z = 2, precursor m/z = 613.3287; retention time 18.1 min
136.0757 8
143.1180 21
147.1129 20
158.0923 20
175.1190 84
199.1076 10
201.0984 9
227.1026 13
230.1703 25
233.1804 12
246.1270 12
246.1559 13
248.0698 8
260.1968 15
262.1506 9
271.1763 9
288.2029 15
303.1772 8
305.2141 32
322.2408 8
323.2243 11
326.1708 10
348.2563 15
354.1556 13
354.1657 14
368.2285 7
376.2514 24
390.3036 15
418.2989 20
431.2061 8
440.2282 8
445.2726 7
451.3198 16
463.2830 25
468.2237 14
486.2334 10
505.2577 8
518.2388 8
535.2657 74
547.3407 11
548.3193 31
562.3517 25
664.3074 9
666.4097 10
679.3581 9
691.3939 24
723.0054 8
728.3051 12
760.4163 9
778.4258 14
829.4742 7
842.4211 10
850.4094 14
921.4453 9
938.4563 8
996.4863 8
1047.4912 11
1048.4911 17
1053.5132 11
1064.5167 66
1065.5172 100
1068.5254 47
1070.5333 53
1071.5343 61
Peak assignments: 175.12: y1 | 535.27: y4 | 305.21: whole tag | 463.28: b2 | 562.35: b3 | 691.39: b4 | 376.25: b1 | 158.09: y1-NH3 | 348.26: a1 | 288.20: y2 | 850.41: y7 | 778.43: b5 | 271.18: y2-NH3 | 664.31: y5 | 760.42: b5-H2O | 938.46: b6 | 431.21: y3-NH3 | 518.24: y4-NH3 | 445.27: b2-H2O
Best candidate: (+304.21)-ASVESC(+57.02)IR (0.99)
PTMs: a TMTpro tag on the N-terminus and carbamidomethylation on C6; Molecular formula: C44[13C]7H89N13[15N]2O17S; Precursor error: -2.3 ppm; Residues the ladder does not order: none

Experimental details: Species of origin: Rattus norvegicus. Digestion protease: trypsin. Measured on Orbitrap Fusion (HCD).